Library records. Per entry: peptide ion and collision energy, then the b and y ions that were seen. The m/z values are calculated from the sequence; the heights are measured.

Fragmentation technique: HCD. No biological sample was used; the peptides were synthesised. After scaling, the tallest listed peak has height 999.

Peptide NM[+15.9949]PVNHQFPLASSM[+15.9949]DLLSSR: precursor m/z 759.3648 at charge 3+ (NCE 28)
175.119 55 y1
262.086 768 b2
262.151 55 y2
349.183 263 y3
419.187 132 b7++
462.267 198 y4
462.726 88 y8++
492.721 220 b8++
506.242 66 y9++
541.248 165 b9++
541.761 132 y10++
575.351 165 y5
597.790 165 b10++
633.308 132 b11++
646.829 362 y12++
676.824 22 b12++
690.378 252 y6
709.309 55 b6
720.364 88 y13++
837.413 230 y7
851.372 44 b15++
852.922 44 y15++
907.914 22 b16++
909.944 66 y16++
924.445 263 y8
959.478 22 y17++
984.436 373 b8
1008.004 999 y18++
1011.478 538 y9
1081.522 99 y19++
1082.515 472 y10
1194.572 55 b10
1195.599 121 y11
1265.609 66 b11
1292.651 274 y12
1439.720 66 y13

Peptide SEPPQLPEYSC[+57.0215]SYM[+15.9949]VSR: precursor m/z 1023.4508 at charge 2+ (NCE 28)
217.082 20 b2
652.330 100 b6
697.789 10 y11++
866.887 20 y14++
915.413 999 y15++
1005.413 10 y8
1394.572 140 y11
1507.656 20 y12

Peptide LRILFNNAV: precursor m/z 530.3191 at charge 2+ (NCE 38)
118.086 210 y1
189.123 140 y2
270.192 250 b2
379.240 40 b6++
383.277 190 b3
436.261 60 b7++
471.780 60 b8++
496.361 799 b4
643.429 519 b5
757.472 999 b6
871.515 639 b7
942.552 50 b8

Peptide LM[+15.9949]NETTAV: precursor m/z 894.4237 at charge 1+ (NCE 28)
189.123 30 y2
261.127 659 b2
290.171 40 y3
375.170 490 b3
391.219 60 y4
504.212 999 b4
520.261 30 y5
605.260 340 b5
634.304 150 y6
706.308 270 b6
777.345 370 b7

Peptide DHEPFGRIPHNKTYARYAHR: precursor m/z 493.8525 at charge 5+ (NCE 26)
175.119 250 y1
253.093 500 b2
382.136 375 b3
396.197 125 b10+++
427.227 500 y10+++
434.211 125 b11+++
468.744 250 y7++
476.909 375 b12+++
519.267 999 y8++
583.315 375 y9++
593.791 250 b10++
640.336 250 y10++

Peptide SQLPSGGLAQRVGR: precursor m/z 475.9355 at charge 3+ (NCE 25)
216.098 350 b2
329.182 80 b3
500.786 30 y10++
549.312 999 y11++
605.854 300 y12++

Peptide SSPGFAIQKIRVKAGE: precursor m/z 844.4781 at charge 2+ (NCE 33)
148.060 50 y1
175.071 50 b2
205.082 20 y2
329.146 80 b4
404.214 100 y4
476.214 40 b5
503.282 60 y5
514.814 20 y9++
547.251 60 b6
571.356 50 y10++
606.875 120 y11++
659.383 210 y6
680.409 60 y12++
706.922 100 b13++
708.920 60 y13++
742.441 100 b14++
757.446 999 y14++
770.952 30 b15++
772.468 200 y7
788.394 10 b8
800.962 60 y15++
900.562 270 y8
1028.621 430 y9
1141.705 290 y10
1185.674 20 b11
1212.742 310 y11
1284.742 10 b12
1359.811 40 y12
1416.832 80 y13
1513.885 60 y14

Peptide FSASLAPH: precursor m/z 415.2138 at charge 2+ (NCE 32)
156.077 340 y1
253.130 999 y2
324.167 120 y3
437.251 30 y4
524.283 90 y5
595.320 100 y6
682.352 80 y7

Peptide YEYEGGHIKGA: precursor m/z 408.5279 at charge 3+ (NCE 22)
147.076 30 y2
275.171 40 y3
293.113 310 b2
320.182 80 y7++
384.704 70 y8++
388.255 30 y4
466.235 999 y9++
525.314 20 y5
530.757 320 y10++
582.336 10 y6
639.357 150 y7
768.400 60 y8

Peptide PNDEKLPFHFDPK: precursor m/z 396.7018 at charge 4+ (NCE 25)
147.113 140 y1
212.103 60 b2
244.166 999 y2
292.637 20 b5++
327.130 300 b3
349.179 190 b6++
360.182 10 b9+++
397.706 10 b7++
444.224 30 y7++
447.547 559 b11+++
456.173 110 b4
471.240 20 b8++
506.261 20 y4
539.769 40 b9++
584.267 150 b5
613.304 10 b10++
643.320 10 y5
670.817 20 b11++
697.352 40 b6

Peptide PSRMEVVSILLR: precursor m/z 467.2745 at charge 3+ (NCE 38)
175.119 350 y1
185.092 10 b2
236.620 30 b4++
288.203 150 y2
301.142 320 b5++
341.193 70 b3
350.676 90 b6++
401.287 420 y3
472.234 50 b4
514.371 240 y4
601.276 999 b5
601.403 999 y5
608.366 20 y10++
651.882 140 y11++
700.345 509 b6
700.472 210 y6
799.413 50 b7
886.445 50 b8
928.583 10 y8
1059.623 10 y9